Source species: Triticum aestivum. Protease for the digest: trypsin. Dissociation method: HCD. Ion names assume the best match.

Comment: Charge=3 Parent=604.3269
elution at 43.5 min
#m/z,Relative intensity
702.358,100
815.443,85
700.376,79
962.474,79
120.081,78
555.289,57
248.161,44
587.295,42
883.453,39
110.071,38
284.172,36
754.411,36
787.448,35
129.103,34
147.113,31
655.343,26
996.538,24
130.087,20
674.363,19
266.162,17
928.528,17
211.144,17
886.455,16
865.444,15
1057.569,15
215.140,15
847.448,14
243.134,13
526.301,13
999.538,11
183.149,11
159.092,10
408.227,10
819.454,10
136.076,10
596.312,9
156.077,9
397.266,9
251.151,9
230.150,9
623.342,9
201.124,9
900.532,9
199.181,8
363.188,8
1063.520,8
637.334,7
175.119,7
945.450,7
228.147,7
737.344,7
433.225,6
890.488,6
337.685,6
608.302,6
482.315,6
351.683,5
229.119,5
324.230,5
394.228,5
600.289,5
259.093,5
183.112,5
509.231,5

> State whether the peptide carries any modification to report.
No, there is none to report.

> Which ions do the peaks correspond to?
110.071 -> Imm-H | 120.081 -> Imm-F | 129.103 -> y1-H2O | 130.087 -> y1-NH3 | 147.113 -> y1 | 201.124 -> internal EV-CO | 215.140 -> internal LE-CO | 228.147 -> b2 | 229.119 -> internal EV | 243.134 -> internal LE | 251.151 -> internal LH | 259.093 -> internal EE | 266.162 -> y2-H2O | 284.172 -> y2 | 351.683 -> b6++ | 408.227 -> b7++ | 433.225 -> y7-H2O++ | 526.301 -> y4 | 555.289 -> b5 | 637.334 -> y5-H2O | 655.343 -> y5 | 674.363 -> a6 | 702.358 -> b6 | 754.411 -> y6 | 787.448 -> a7 | 815.443 -> b7 | 865.444 -> y7-H2O | 883.453 -> y7 | 900.532 -> a8 | 928.528 -> b8 | 996.538 -> y8 | 1057.569 -> b9

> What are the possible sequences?
ARTPEFLLEVEELHK - confident

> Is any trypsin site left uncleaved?
1, located after R2.

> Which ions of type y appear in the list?
y1, y2, y4, y5, y6, y7 and y8.

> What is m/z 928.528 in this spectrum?
That's b8 at m/z 928.528, in other words the first 8 residues (ARTPEFLL), charge 1+.